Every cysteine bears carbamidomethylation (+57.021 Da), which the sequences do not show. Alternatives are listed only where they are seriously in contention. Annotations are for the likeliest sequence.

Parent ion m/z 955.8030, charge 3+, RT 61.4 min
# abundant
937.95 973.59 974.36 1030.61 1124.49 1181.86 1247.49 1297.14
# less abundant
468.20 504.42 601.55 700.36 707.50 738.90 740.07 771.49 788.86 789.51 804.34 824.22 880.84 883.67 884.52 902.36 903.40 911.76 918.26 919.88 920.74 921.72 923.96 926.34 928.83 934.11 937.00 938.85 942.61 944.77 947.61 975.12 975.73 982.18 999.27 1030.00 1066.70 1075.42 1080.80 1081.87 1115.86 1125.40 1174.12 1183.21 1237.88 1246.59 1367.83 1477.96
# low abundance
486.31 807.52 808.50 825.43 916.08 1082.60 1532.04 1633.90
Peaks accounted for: 973.59 is y9+ | 1030.61 is y10+ | 738.90 is y14++ | 788.86 is y15++ | 824.22 is y16++ | 880.84 is y17++ | 937.95 is y18++ | 1030.00 is y20++ | 1080.80 is y21++ | 1124.49 is y22++ | 1181.86 is y23++ | 1246.59 is y24++ | 1297.14 is y25++ | 807.52 is b8+ | 902.36 is b9-H2O+
Sequences that fit:
  SGETEDSTIADLAVATNCGQIKTGSLAR | 0.99
Monoisotopic mass: 2864.3822 Da
Precursor mass error: +1.7 ppm
Matched intensity: 46%
Bond coverage: 13 of 27
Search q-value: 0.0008
Precursor neutral mass: 2864.387 Da
Stretches of unproven order: S1-E3, I9-A10, A15-C18, Q20-R28

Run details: Digest: trypsin. The data come from LTQ Orbitrap Elite. Fragment tolerance: 0.5 m/z.